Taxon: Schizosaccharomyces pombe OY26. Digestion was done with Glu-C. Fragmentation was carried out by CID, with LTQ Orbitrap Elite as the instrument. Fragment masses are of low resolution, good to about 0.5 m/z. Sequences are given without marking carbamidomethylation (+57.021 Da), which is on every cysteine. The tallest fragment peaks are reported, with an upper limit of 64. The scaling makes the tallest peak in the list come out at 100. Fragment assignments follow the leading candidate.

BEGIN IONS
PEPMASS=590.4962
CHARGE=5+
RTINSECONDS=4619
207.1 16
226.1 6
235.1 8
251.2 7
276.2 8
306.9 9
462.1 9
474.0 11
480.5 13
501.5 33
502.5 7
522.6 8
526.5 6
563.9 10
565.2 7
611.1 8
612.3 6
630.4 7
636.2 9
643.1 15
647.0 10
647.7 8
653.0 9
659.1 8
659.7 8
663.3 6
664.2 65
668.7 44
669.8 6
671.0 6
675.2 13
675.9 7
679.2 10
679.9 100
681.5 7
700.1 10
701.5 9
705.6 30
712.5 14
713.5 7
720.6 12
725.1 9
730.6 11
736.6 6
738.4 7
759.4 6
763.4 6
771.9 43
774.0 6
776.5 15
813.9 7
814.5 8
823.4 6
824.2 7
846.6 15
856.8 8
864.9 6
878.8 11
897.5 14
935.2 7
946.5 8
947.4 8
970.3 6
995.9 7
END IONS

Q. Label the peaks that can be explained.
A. 664.2 [b17^3] | 668.7 [y17^3] | 501.5 [y4] | 207.1 [a2] | 846.6 [y7] | 480.5 [y8^2] | 730.6 [b13-H2O^2 or y19^3] | 474.0 [b8^2] | 636.2 [y16^3] | 814.5 [y14-H2O^2] | 522.6 [b9^2] | 276.2 [y2] | 946.5 [b8] | 235.1 [b2] | 251.2 [y4^2] | 502.5 [y4+i] | 630.4 [y5] | 759.4 [y6] | 823.4 [y14^2] | 736.6 [y12^2]

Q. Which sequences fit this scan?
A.
1. AYFKIHGEPLFSSHM(+15.99)LDLSEEPKKE (98%)

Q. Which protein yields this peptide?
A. Fructose-bisphosphate aldolase (fba1, P36580), residues 127 to 151.

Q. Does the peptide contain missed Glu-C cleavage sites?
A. Missed cleavage count: 1; located after E20.